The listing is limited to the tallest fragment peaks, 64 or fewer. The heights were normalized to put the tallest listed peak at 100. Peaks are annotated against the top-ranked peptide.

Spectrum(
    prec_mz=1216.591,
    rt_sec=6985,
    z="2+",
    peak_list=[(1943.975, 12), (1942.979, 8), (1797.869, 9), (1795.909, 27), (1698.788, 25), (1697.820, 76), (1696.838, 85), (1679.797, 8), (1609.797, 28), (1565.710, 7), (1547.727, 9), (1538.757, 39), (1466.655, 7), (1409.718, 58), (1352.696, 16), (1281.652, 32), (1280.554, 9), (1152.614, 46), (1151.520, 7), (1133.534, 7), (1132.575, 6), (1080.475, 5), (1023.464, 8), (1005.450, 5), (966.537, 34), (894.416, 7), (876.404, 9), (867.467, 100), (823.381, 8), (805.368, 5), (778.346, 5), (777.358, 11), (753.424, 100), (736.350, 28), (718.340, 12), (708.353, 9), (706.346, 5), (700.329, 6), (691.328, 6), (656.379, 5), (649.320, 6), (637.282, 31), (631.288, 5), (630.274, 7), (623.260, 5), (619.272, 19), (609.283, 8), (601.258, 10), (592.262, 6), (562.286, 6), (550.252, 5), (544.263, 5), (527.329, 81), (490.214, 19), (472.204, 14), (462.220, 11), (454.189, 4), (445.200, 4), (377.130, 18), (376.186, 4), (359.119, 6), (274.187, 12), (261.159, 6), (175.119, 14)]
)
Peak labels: {"y1+ +R": 175.12, "y2+ +V": 274.19, "y5+ +PGV": 527.33, "y7+ +PE": 753.42, "y8+ +N": 867.47, "y9+ +V": 966.54, "y10+ +W": 1152.61, "y11+ +E": 1281.65, "y12+ +A": 1352.70, "y13+ +G": 1409.72, "y14+ +E": 1538.76, "y15+ +A": 1609.80, "y16+ +S": 1696.84, "y17+ +V": 1795.91, "y18+ +F": 1942.98, "b4+": 377.13, "b5+ +L": 490.21, "b6+ +F": 637.28, "b7+ +V": 736.35, "b8+ +S": 823.38, "b9+ +A": 894.42, "b10+ +E": 1023.46, "b11+ +G": 1080.48, "b12+ +A": 1151.52, "b13+ +E": 1280.55, "b14+ +W": 1466.66, "b15+ +V": 1565.71, "y16-NH3+": 1679.80, "b4-H2O+": 359.12, "b5-H2O+": 472.20, "b6-H2O+": 619.27, "b7-H2O+": 718.34, "b8-H2O+": 805.37, "b9-H2O+": 876.40, "b10-H2O+": 1005.45, "a5+": 462.22, "a7+": 708.35, "LF internal": 261.16, "DLF internal": 376.19, "y18+ iso1": 1943.98}
Peptide call: SSSDLFVSAEGAEWVNPEPGVVR
Confidence: confident
Mods: none; Theoretical neutral mass: 2431.1656 Da; Bond coverage: 16 of 22; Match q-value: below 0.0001; Order not fixed by the main ion series: S1-D4, P17-E18, P19-V21

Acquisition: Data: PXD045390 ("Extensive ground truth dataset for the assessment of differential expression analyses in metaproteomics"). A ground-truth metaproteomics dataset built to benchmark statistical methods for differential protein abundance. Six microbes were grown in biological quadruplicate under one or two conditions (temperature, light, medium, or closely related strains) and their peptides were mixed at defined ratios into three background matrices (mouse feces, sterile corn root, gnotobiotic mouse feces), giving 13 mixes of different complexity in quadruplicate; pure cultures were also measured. Digestion protease: trypsin. Note that the data were acquired on Orbitrap Exploris 480 with HCD fragmentation.